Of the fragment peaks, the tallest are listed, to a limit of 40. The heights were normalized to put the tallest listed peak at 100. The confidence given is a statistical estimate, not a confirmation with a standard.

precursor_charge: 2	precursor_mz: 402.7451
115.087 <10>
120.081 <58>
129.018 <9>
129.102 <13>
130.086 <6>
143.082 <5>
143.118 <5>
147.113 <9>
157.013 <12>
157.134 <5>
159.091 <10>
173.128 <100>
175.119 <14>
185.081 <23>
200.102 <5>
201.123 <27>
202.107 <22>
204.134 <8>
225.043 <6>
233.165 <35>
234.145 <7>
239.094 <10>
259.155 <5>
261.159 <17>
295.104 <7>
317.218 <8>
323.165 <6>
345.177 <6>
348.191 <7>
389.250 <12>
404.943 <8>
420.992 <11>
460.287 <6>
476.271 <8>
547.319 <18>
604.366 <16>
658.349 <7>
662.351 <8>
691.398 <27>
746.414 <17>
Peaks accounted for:
173.13 → a2
201.12 → b2
691.40 → y7
604.37 → y6
129.10 → y1-H2O
147.11 → y1
204.13 → y2
317.22 → y3
130.09 → y1-NH3
First choice: ISSSLLGK (0.99)
Mods: none
Intensity explained: 36%
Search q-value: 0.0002
From protein: Eukaryotic translation initiation factor 3 subunit K (A0A0F7ST64)
Location: 192-199

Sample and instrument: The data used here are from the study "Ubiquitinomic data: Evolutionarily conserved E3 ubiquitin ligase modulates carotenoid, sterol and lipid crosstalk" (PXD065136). The sample was obtained from Phaffia rhodozyma. Recorded for this sample: strain: CBS 6938; material: cells; time: 12 h culture; extract: K-ε-GG ubiquitin remnant peptide enrichment. Enzyme used for proteolysis: trypsin. Fragmentation by HCD; spectra measured on Q Exactive HF-X.